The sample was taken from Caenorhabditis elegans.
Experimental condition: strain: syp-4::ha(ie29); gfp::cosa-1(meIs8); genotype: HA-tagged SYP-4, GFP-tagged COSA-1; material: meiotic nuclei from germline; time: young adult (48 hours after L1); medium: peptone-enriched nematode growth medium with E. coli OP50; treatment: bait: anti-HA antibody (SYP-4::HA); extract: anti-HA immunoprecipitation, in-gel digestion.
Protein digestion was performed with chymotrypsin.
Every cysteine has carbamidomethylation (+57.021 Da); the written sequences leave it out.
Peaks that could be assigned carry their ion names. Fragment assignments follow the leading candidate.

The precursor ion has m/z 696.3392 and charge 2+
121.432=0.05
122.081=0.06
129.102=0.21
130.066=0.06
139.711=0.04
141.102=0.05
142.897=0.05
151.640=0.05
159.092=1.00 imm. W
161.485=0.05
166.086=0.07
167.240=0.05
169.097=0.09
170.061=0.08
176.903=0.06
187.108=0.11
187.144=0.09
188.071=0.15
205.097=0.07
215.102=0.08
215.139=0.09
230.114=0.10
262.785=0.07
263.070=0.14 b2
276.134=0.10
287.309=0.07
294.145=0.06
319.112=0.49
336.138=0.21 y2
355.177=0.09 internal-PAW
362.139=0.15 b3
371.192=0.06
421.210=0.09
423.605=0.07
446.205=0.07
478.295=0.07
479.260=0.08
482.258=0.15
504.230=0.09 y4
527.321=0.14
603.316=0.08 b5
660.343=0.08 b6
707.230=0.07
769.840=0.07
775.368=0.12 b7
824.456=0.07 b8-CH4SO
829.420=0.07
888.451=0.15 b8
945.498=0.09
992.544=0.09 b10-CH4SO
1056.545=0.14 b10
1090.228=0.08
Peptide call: M[Oxidation]DVKLGDLPAWM
Posterior probability: 0.99
Alternative assignments: none
Modified residues: oxidation on M1
Intensity explained: 40%
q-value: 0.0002
Protein match: Putative ATP synthase subunit f, mitochondrial (R53.4, Q22021)
Species: Caenorhabditis elegans
Cleavage: one end was not made by the enzyme
Residues the ladder does not order: M1-D2, K4-L5, P9-A10, W11-M12